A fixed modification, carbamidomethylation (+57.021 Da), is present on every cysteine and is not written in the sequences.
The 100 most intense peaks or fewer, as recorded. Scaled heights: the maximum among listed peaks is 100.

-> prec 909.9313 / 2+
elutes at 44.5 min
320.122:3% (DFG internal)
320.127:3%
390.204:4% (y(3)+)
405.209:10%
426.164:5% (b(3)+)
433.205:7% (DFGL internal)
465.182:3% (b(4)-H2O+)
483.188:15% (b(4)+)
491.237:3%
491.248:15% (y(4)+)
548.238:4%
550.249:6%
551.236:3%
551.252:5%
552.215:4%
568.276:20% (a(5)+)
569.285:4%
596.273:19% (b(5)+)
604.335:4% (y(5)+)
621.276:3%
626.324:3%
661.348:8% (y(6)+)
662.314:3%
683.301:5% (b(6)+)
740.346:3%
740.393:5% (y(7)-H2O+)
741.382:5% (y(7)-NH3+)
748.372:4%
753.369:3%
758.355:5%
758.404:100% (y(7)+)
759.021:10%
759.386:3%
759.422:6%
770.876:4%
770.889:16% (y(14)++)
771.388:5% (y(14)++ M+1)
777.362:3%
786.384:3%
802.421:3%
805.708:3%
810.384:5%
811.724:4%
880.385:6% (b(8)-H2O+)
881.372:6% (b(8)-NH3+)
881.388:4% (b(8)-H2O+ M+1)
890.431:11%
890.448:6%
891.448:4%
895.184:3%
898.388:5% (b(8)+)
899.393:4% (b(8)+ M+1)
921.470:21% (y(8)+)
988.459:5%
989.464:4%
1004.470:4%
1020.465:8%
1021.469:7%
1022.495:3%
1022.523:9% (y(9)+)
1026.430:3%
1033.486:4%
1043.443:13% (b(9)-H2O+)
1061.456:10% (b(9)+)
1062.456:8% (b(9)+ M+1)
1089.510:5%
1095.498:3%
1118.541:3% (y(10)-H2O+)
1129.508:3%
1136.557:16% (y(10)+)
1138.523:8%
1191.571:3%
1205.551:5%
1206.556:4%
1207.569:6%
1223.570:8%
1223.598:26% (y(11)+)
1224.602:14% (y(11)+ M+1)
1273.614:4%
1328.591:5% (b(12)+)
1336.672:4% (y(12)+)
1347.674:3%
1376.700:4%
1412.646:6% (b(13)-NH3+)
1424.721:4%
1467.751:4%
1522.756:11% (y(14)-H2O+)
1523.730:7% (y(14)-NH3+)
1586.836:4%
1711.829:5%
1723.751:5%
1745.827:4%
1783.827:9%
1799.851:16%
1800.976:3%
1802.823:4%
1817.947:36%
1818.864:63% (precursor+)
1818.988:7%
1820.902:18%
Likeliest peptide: YDFGLSNTYPGLTNEK
Assignment confidence: very strong
Runners-up: none
PTMs: none; Formula: C82H119N19O28; Calculated mass: 1817.8472 Da; Mass error: +0.5 ppm; Intensity explained: 58%; Bonds covered: 12 of 15; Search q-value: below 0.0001; Precursor neutral mass: 1817.848 Da; Stretches of unproven order: Y1-D2, N14-K16

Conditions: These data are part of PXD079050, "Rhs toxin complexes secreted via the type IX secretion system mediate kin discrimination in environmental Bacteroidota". Organism of origin: Chryseobacterium nematophagum. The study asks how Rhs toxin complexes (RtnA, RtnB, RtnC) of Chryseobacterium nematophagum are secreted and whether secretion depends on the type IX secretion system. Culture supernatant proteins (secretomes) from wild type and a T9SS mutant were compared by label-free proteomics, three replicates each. Sample details: material: culture supernatant (secreted proteins); genotype: wild type; time: overnight culture; extract: TCA precipitation. Digestion enzyme: trypsin. The mass spectrometer used for acquisition was timsTOF HT.